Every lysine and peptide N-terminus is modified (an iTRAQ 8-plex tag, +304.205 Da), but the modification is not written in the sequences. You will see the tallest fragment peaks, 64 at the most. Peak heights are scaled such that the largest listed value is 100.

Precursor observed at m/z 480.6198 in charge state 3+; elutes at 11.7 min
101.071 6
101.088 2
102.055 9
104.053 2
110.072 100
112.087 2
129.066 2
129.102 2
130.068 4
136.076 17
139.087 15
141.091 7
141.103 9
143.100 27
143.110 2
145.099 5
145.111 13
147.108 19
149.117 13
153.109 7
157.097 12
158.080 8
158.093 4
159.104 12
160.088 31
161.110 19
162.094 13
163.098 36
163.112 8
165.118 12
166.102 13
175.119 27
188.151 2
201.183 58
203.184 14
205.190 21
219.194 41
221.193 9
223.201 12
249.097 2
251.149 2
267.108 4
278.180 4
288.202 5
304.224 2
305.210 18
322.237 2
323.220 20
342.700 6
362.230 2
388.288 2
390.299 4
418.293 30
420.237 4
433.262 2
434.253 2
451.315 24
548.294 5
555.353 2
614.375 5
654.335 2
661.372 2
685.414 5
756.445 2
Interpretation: LHEAAYK [confident]
Theoretical neutral mass: 1438.8394 Da
Mass error: -1.2 ppm
Cleavages seen: 6 of 6
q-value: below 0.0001
Protein match: Ubiquinol-cytochrome c reductase core protein 2a (A0A3Q1FGR6)
Protein positions: 183-189
Species: Acanthochromis polyacanthus
Neutral mass: 1438.838 Da
Assignments:
101.071 6 ?
101.088 2 ?
102.055 9 E immonium
104.053 2 ?
110.072 100 H immonium
112.087 2 ?
129.066 2 ?
129.102 2 ?
130.068 4 ?
136.076 17 Y immonium
139.087 15 ?
141.091 7 ?
141.103 9 ?
143.100 27 ?
143.110 2 ?
145.099 5 ?
145.111 13 ?
147.108 19 ?
149.117 13 ?
153.109 7 ?
157.097 12 ?
158.080 8 ?
158.093 4 ?
159.104 12 ?
160.088 31 ?
161.110 19 ?
162.094 13 ?
163.098 36 ?
163.112 8 ?
165.118 12 ?
166.102 13 ?
175.119 27 ?
188.151 2 ?
201.183 58 ?
203.184 14 ?
205.190 21 ?
219.194 41 ?
221.193 9 ?
223.201 12 ?
249.097 2 ?
251.149 2 ?
267.108 4 ?
278.180 4 b2^2
288.202 5 ?
304.224 2 ?
305.210 18 whole tag
322.237 2 ?
323.220 20 ?
342.700 6 b3^2
362.230 2 ?
388.288 2 ?
390.299 4 a1
418.293 30 b1
420.237 4 ?
433.262 2 ?
434.253 2 ?
451.315 24 y1
548.294 5 ?
555.353 2 b2
614.375 5 y2
654.335 2 ?
661.372 2 ?
685.414 5 y3
756.445 2 y4

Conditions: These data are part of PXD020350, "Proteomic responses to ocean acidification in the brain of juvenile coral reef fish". In terms of species, the sample is from Acanthochromis polyacanthus. The sample: material: whole brain; time: juvenile, 5 weeks old; extract: protein, tryptic peptides, SCX fractionated; mixed channels: control and elevated CO2 (short-term, long-term, inter-generational) for sensitive and tolerant parental phenotypes. The digestion used trypsin. The peptides were measured on Q Exactive HF.